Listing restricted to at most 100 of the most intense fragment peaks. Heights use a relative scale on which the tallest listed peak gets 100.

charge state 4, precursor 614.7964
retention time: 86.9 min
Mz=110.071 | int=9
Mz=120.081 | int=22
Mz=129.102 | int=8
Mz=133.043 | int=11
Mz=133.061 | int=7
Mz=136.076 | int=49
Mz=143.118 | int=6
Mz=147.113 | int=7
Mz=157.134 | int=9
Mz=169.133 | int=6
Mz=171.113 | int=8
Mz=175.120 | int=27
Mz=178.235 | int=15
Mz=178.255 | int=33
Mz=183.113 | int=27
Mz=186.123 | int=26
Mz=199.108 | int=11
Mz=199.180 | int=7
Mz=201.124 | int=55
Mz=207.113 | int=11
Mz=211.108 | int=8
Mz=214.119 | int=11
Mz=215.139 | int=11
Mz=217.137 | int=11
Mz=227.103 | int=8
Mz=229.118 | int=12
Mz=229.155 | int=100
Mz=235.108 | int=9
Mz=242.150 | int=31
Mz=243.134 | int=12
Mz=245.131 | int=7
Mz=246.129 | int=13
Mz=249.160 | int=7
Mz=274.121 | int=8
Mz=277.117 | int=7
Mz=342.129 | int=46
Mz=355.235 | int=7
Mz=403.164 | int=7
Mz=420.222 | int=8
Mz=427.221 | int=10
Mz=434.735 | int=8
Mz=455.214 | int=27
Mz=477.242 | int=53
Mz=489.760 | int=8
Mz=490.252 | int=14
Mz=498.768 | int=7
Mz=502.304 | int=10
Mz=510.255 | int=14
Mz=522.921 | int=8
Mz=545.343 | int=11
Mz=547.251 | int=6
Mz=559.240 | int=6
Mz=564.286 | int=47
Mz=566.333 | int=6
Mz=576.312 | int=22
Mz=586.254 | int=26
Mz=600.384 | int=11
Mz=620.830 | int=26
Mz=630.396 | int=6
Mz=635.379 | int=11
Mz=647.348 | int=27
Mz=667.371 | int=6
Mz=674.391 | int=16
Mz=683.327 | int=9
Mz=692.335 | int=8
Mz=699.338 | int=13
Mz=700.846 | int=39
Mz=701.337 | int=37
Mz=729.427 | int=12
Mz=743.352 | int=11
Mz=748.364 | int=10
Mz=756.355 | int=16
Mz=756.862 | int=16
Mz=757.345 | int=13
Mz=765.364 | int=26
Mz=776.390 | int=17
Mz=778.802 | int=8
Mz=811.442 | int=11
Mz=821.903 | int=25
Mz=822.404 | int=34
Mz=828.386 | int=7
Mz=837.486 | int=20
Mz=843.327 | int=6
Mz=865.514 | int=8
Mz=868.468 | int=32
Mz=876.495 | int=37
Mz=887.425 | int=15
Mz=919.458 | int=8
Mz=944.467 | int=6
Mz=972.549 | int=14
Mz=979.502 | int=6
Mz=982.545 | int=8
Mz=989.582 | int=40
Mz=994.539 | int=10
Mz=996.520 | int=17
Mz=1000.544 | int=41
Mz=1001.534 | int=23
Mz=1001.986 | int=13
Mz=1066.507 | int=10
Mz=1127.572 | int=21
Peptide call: EVPEDLMLEC(+57.02)IMQGHEEIKR - 0.99
PTMs: carbamidomethylation on C10
Chemical formula: C103H170N28O35S3
Theoretical neutral mass: 2455.1546 Da
Matched intensity: 40%
Cleavages seen: 15 of 19
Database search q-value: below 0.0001
Observed mass: 2455.156 Da
Marked peaks: 175.120 (y1), 545.343 (y4), 674.391 (y5), 811.442 (y6), 868.468 (y7), 434.735 (y7++), 996.520 (y8), 498.768 (y8++), 1127.572 (y9), 564.286 (y9++), 620.830 (y10++), 700.846 (y11++), 765.364 (y12++), 821.903 (y13++), 887.425 (y14++), 743.352 (y18+++), 776.390 (y19+++), 229.118 (b2), 455.214 (b4), 683.327 (b6), 979.502 (y8-NH3), 489.760 (y8-H2O++), 490.252 (y8-NH3++), 692.335 (y11-NH3++), 756.355 (y12-H2O++), 756.862 (y12-NH3++), 211.108 (b2-H2O), 201.124 (a2), 427.221 (a4), 342.129 (int. PED), 403.164 (int. LEC(+57.02)), 586.254 (int. PEDLM), 699.338 (int. PEDLML), 110.071 (H immonium), 133.043 (C(cam) immonium), 822.404 (y13++ isotope)

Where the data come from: The sample material stems from Moorella thermoacetica ATCC 39073. Proteins were subjected to digestion with trypsin. Instrument: Orbitrap Fusion Lumos (fragmentation by HCD).